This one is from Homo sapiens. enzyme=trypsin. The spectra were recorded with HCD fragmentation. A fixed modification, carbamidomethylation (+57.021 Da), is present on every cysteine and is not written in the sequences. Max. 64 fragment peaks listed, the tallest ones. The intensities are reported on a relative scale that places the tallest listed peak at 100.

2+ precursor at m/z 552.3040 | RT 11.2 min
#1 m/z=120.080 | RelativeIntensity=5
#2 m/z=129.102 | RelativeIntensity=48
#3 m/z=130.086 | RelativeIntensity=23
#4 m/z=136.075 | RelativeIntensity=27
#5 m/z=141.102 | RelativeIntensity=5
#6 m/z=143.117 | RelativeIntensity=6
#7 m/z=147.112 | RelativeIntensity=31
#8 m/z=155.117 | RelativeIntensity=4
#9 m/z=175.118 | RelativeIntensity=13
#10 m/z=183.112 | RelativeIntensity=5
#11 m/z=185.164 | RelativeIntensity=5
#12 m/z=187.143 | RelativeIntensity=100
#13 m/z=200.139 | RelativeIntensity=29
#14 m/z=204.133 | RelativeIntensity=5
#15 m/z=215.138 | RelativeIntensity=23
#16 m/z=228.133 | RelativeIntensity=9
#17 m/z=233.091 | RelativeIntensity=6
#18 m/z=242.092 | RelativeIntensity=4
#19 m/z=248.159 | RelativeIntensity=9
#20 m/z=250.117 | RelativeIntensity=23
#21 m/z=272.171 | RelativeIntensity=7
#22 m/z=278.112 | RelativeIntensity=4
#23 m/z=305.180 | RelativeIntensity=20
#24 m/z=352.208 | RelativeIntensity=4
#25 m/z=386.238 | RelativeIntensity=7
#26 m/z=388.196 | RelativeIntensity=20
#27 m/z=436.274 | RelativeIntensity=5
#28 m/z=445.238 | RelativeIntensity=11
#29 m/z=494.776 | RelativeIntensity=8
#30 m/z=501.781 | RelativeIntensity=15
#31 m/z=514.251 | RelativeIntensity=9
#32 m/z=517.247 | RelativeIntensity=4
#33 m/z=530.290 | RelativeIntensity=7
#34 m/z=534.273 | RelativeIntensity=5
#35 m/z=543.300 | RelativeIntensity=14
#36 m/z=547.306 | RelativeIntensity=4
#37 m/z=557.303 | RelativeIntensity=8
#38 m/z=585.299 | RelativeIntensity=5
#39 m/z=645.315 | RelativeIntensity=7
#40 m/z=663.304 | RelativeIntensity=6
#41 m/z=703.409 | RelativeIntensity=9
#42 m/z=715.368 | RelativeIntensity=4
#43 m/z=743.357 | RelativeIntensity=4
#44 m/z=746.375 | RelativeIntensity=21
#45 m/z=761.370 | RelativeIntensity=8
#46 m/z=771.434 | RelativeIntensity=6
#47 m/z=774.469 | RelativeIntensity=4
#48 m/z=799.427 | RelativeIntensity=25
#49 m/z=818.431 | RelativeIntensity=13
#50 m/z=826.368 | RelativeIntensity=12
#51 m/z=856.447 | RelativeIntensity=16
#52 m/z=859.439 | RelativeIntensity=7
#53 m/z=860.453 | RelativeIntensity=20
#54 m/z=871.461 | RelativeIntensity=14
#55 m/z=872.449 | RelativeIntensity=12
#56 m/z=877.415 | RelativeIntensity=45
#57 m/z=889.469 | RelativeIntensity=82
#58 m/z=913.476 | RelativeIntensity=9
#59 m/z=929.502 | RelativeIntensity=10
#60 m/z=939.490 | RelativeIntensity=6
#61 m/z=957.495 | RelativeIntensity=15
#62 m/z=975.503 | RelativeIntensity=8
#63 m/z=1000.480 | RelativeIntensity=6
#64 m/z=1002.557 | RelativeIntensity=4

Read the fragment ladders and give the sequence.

Precursor neutral mass is 1102.593 Da (m/z 552.3040, charge state 2+).

y series | from C-terminus | start H2O + H+ (19.018):
y1 147.112: +128.094 = K
y2 248.159: +101.047 = T
y3 305.180: +57.021 = G
y5 547.306: +242.126 = a gap that may be E + L/I, or K + N (this step gives no order)
y6 703.409: +156.103 = R
y7 818.431: +115.022 = D
y8 889.469: +71.038 = A
y9 1002.557: +113.088 = L/I
Remaining mass between the last y ion and MH+: 101.04 = T

Reading the b ions from the N-terminus, with a proton (1.007) as the start:
b2 215.138: +214.131 = a gap that may be L/I + T (this step gives no order)
b? 557.303: +342.165 = a gap that may be R + W (this step gives no order)
b? 799.427: +242.124 = a gap that may be E + L/I, or K + N (this step gives no order)
b? 856.447: +57.020 = G
b? 957.495: +101.048 = T
Gap from the last b ion to MH+ - H2O: 128.10 = K

These singly charged ions give only part of the sequence: TLADR{242.124}GTK. L = Leu or Ile.

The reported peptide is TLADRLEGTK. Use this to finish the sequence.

242.124: LE, 242.127 by calculation
Total: 1102.598 Da calculated, 1102.593 Da from the precursor.

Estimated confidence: 99%
Fragment assignments: 129.102 is y1-H2O, 130.086 is y1-NH3, 147.112 is y1, 187.143 is a2, 215.138 is b2, 248.159 is y2, 305.180 is y3, 352.208 is y6++, 445.238 is y8++, 501.781 is y9++, 543.300 is precursor-H2O++, 547.306 is y5, 557.303 is b5, 703.409 is y6, 771.434 is a7, 799.427 is b7, 818.431 is y7, 856.447 is b8, 871.461 is y8-H2O, 872.449 is y8-NH3, 889.469 is y8, 929.502 is a9, 939.490 is b9-H2O, 957.495 is b9, 1002.557 is y9